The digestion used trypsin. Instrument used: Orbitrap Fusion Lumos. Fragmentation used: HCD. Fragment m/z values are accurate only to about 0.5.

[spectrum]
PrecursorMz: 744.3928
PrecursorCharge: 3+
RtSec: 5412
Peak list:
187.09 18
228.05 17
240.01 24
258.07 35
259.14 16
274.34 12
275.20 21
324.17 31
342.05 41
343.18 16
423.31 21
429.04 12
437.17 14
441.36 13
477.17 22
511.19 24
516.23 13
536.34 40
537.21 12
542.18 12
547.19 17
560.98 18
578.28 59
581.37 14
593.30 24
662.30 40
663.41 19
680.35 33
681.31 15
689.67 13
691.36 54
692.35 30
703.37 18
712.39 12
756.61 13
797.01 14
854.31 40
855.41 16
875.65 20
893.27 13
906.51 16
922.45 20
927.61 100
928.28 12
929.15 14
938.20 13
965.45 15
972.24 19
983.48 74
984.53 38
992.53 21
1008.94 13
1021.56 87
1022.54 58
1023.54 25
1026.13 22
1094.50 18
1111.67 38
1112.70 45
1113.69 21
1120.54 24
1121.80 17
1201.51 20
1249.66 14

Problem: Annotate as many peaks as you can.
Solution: b10 1021.56; y8 983.48; y5 578.28; b10 isotope 1022.54; y6 691.36; y7 854.31; b5 536.34; y9 1111.67; y8 isotope 984.53; b7 or b13-H2O++ 680.35; y6 isotope 692.35; b11 1120.54; b6 593.30; b10++ 511.19; y4 477.17; b4 423.31; y2 275.20; y9-NH3 1094.50; b11++ 560.98; b9 906.51; y7 isotope 855.41; y8-H2O 965.45; b13++ 689.67; b5 isotope 537.21

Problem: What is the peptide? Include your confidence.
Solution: VPLILGSPEDVQEYLTCVQK, probability 99%

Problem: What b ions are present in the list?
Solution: b4, b5, b6, b9, b10, b11 and b13.